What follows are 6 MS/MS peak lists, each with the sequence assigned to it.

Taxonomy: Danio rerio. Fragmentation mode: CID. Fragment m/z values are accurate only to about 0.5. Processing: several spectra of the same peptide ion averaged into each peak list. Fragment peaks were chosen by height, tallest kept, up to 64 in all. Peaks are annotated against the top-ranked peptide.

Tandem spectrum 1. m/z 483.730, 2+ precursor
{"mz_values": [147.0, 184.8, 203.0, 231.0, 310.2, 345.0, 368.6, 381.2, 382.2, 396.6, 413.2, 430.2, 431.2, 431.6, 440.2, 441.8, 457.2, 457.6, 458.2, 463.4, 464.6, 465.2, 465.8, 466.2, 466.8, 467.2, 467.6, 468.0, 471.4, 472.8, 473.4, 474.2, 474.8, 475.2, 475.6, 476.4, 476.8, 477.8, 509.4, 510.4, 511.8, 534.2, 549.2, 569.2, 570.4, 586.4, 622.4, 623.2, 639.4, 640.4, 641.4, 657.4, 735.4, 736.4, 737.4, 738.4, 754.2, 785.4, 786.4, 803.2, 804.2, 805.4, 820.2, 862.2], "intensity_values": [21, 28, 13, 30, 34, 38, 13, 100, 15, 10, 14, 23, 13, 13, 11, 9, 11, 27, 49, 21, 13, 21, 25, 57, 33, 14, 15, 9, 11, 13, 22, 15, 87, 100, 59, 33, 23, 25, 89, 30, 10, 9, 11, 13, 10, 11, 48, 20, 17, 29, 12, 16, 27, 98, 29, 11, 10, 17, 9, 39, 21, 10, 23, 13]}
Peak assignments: 147.0 y1, 203.0 a2, 231.0 b2, 310.2 y2, 345.0 b3, 381.2 y3, 382.2 y3 M+1, 440.2 b4-H2O, 458.2 b4, 475.2 parent-H2O^2+, 509.4 y4, 510.4 y4 M+1, 569.2 b5-NH3, 622.4 y5, 657.4 b6, 736.4 y6, 737.4 y6 M+1
Candidate sequences:
- DDNLQAYK (secure, 99%)

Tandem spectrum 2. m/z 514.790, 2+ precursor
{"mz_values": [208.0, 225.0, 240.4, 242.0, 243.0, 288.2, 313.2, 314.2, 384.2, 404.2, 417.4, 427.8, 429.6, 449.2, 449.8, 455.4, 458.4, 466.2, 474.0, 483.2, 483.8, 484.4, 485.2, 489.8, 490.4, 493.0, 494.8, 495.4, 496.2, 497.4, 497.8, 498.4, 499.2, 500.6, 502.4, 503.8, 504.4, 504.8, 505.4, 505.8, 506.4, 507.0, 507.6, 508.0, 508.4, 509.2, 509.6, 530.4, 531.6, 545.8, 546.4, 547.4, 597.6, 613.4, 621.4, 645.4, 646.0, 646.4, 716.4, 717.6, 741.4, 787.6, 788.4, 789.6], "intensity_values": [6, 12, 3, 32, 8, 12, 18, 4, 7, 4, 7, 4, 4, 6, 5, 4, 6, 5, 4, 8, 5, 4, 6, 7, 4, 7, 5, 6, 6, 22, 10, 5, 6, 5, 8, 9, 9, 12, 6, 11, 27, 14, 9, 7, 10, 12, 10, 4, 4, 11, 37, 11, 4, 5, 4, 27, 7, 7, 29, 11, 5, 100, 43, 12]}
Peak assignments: 225.0 b2-NH3, 242.0 b2, 288.2 y2, 313.2 b3, 384.2 b4, 417.4 y3, 466.2 b5-NH3, 483.2 b5, 546.4 y4, 547.4 y4 M+1, 645.4 y5, 716.4 y6, 717.6 y6 M+1, 741.4 b7, 787.6 y7, 788.4 y7 M+1
Candidate sequences:
- LQAAVEEIR (secure, 99%)

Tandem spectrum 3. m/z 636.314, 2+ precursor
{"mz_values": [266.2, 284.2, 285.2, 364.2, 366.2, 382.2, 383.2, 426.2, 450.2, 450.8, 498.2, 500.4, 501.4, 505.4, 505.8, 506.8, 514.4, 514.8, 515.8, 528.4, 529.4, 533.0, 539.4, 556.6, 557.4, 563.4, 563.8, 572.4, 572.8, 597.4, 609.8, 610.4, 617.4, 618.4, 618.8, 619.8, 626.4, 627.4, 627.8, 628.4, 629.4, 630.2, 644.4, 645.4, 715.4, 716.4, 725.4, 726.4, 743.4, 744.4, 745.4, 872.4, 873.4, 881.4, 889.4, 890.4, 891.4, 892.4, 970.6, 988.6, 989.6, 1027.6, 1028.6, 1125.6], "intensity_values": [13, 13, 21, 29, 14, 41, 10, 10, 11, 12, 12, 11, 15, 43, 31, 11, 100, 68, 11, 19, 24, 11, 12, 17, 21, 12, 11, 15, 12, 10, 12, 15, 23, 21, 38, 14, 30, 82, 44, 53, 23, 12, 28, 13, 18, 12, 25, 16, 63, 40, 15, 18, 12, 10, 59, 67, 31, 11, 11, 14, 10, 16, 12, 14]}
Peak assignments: 266.2 y2-H2O, 284.2 y2, 364.2 b3-H2O, 382.2 b3, 383.2 b3 M+1, 500.4 y4, 501.4 a4, 514.4 y9^2+, 529.4 b4, 557.4 y5, 610.4 b5-H2O, 626.4 y6-H2O, 627.4 parent-H2O^2+, 644.4 y6, 645.4 y6 M+1, 715.4 b6, 725.4 y7-H2O, 743.4 y7, 890.4 y8, 891.4 y8 M+1, 970.6 b9-H2O, 988.6 b9, 989.6 b9 M+1, 1027.6 y9, 1028.6 y9 M+1, 1125.6 b10
Candidate sequences:
- MIHFVSGSEHK (secure, 99%)

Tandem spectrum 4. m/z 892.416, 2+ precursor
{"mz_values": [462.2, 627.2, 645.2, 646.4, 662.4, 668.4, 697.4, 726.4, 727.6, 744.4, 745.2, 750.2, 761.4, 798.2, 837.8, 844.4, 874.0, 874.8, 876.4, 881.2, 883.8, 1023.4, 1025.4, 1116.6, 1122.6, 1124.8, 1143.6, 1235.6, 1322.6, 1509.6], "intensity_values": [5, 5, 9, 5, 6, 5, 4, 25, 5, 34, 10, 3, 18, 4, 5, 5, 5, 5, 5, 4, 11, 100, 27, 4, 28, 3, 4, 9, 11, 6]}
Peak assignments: 462.2 b4, 645.2 b6-NH3, 662.4 b6, 668.4 y5, 744.4 b7-NH3, 761.4 b7, 1023.4 y8, 1116.6 b10, 1122.6 y9, 1235.6 y10, 1322.6 y11, 1509.6 b13
Candidate sequences:
- M(+15.99)SNLSLVPEEFMDQK (probable, 90%)

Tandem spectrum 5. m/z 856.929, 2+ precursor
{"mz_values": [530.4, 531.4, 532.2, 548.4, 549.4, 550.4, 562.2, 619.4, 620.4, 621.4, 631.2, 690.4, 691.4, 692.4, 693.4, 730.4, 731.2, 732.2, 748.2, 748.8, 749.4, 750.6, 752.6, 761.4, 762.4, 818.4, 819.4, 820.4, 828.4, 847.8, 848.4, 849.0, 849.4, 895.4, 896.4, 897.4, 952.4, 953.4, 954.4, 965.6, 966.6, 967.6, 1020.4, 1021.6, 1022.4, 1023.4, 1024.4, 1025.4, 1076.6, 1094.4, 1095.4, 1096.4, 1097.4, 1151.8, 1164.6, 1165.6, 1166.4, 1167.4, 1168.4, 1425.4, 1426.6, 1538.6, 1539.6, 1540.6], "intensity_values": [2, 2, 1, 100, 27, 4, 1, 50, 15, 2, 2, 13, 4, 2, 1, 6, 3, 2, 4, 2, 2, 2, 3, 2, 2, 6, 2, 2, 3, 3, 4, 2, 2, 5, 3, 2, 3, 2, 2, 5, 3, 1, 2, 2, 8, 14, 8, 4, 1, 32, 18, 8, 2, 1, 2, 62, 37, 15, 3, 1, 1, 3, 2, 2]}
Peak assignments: 548.4 y4, 549.4 y4 M+1, 619.4 y5, 620.4 y5 M+1, 690.4 y6, 691.4 y6 M+1, 730.4 b6-H2O, 748.2 b6, 818.4 y7, 819.4 y7 M+1, 895.4 b7, 896.4 b7 M+1, 965.6 y8, 966.6 y8 M+1, 1023.4 b8, 1024.4 b8 M+1, 1094.4 b9, 1095.4 b9 M+1, 1165.6 b10, 1166.4 b10 M+1
Candidate sequences:
- FILDVC(+57.02)FQAALC(+57.02)QK (probable, 90%)

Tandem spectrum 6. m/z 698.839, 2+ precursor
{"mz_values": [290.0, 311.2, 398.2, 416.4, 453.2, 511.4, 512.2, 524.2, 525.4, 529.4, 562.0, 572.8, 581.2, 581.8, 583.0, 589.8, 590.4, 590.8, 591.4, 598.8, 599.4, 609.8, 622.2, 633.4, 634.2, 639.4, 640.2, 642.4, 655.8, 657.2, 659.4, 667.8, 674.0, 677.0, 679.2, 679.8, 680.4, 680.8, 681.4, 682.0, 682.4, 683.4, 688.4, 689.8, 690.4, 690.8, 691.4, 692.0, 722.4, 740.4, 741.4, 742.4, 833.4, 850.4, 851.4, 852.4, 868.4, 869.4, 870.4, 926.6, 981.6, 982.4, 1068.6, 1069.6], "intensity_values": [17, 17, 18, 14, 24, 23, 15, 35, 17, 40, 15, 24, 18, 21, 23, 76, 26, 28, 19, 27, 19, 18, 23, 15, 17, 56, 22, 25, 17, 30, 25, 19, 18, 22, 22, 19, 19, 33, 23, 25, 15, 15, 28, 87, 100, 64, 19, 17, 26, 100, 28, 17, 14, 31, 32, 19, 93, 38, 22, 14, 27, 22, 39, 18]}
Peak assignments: 311.2 b3-H2O, 398.2 b4-H2O, 416.4 b4, 453.2 y3, 511.4 b5-H2O, 524.2 y4, 529.4 b5, 639.4 y5, 642.4 y11^2+, 689.8 parent-H2O^2+, 722.4 y6-H2O, 740.4 y6, 741.4 y6 M+1, 868.4 y7, 869.4 y7 M+1, 926.6 b9-H2O, 981.6 y8, 1068.6 y9, 1069.6 y9 M+1
Candidate sequences:
- LSQSLQTDAYDR (secure, 99%)